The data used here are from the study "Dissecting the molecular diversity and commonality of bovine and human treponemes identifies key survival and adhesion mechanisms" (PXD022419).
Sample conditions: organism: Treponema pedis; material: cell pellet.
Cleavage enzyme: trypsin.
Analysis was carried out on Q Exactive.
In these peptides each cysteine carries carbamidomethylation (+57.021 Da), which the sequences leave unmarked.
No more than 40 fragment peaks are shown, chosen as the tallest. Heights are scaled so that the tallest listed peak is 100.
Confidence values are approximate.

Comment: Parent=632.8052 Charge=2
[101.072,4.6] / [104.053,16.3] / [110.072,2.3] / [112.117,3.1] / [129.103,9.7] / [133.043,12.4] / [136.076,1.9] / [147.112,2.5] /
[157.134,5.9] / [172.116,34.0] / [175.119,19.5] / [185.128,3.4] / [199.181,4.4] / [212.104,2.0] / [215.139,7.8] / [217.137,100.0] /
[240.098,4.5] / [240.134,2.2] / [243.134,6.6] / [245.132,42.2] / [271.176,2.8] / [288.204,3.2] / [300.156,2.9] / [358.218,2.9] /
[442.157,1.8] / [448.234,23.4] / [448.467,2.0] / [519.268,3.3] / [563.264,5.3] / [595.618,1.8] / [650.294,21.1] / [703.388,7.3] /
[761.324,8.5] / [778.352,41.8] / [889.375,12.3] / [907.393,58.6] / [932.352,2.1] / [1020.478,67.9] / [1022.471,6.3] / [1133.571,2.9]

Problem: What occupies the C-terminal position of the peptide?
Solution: R, arginine.

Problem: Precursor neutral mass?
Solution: Result 1263.596 Da; calc: (m/z − 1.00728) × 2.

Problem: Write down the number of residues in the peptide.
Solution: 10 residues.

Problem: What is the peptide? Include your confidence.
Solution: {"MIIEQSDCIR": "99%"}

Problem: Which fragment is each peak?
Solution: 101.072 imm Q, 104.053 imm M, 133.043 imm C(cam), 175.119 y1, 215.139 IE-CO internal, 217.137 a2, 243.134 IE internal, 245.132 b2, 271.176 y2-NH3, 288.204 y2, 358.218 b3, 448.234 y3, 563.264 y4, 650.294 y5, 761.324 y6-NH3, 778.352 y6, 907.393 y7, 1020.478 y8, 1133.571 y9

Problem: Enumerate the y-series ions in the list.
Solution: y1, y2, y3, y4, y5, y6, y7, y8 and y9.

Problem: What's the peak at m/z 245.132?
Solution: That peak, m/z 245.132, is b2: the first 2 residues (MI), charge 1+.

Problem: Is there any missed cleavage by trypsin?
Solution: None present.